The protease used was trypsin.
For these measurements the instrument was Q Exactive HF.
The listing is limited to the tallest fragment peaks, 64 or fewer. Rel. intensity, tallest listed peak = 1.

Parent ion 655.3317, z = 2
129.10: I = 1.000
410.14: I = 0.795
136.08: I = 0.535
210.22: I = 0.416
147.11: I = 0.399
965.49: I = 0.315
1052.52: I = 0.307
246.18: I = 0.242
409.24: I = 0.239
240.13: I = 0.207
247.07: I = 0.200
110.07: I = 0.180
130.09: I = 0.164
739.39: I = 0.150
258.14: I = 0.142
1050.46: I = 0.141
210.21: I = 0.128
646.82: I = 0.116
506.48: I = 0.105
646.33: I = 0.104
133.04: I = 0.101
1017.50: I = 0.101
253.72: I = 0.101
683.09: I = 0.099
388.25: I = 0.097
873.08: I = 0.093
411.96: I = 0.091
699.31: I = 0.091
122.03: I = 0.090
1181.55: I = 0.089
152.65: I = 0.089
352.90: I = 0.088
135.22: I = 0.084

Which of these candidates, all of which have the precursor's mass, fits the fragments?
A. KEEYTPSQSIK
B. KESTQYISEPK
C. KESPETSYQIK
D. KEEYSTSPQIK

The answer is C, KESPETSYQIK. How many b and y ions match? 5 for A, 5 for B, 8 for C and 6 for D.

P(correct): 90%
Ions assigned: [(147.11, "y1"), (388.25, "y3"), (739.39, "y6"), (965.49, "y8"), (1052.52, "y9"), (1181.55, "y10"), (258.14, "b2"), (1050.46, "b9"), (129.10, "y1-H2O"), (130.09, "y1-NH3"), (240.13, "b2-H2O"), (646.33, "parent-H2O++"), (646.82, "parent-NH3++"), (136.08, "immonium Y")]